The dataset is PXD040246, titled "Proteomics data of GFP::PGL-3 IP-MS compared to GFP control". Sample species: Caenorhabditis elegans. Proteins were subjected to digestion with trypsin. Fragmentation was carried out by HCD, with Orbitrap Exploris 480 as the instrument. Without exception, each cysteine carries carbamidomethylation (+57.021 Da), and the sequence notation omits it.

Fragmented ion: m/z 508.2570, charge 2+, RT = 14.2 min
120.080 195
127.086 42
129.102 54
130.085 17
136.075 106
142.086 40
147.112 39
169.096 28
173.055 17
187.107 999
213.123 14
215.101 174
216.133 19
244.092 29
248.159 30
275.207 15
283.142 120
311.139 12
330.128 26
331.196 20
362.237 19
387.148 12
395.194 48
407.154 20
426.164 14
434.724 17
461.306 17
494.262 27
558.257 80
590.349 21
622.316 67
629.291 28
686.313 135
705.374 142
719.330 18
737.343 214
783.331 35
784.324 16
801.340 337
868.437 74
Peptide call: FYDEVSKK
Certainty: 99%
Modifications: none
Formula: C47H70N10O15
Theoretical neutral mass: 1014.5022 Da
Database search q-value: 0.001
Organism: Caenorhabditis elegans
Neutral mass: 1014.499 Da
Ions assigned: y1 147.11; y2 275.21; y3 362.24; y4 461.31; y5 590.35; y6 705.37; y7 868.44; y7++ 434.72; b2 311.14; b3 426.16; y1-H2O 129.10; y1-NH3 130.09; a2 283.14; immonium F 120.08; immonium Y 136.08